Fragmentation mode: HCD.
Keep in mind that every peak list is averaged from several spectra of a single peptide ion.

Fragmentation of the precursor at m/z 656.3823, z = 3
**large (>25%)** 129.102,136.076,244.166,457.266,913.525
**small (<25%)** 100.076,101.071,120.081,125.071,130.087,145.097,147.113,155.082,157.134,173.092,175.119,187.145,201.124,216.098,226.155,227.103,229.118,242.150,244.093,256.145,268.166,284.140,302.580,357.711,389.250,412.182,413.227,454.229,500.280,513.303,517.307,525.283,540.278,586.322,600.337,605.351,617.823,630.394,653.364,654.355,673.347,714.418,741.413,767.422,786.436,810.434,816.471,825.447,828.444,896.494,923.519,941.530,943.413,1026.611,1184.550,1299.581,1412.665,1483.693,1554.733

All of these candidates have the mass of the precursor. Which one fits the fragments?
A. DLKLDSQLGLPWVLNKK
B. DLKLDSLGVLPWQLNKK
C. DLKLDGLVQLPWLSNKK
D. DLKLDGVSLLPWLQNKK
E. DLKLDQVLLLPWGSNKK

D: DLKLDGVSLLPWLQNKK. In terms of matched b and y ions, the counts are 5 for A, 9 for B, 3 for C, 12 for D and 3 for E.

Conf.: almost certain, 99%
Fragment ions: 101.071 (immonium Q), 129.102 (y1-H2O), 130.087 (y1-NH3), 147.113 (y1), 201.124 (a2), 229.118 (b2), 389.250 (y3), 457.266 (y7(2+)), 500.280 (y4-NH3), 517.307 (y4), 525.283 (PWLQ internal), 605.351 (y10-NH3(2+)), 630.394 (y5), 741.413 (b7), 767.422 (PWLQNK internal), 810.434 (b8-H2O), 816.471 (y6), 828.444 (b8), 896.494 (y7-NH3), 913.525 (y7), 923.519 (b9-H2O), 941.530 (b9), 1026.611 (y8)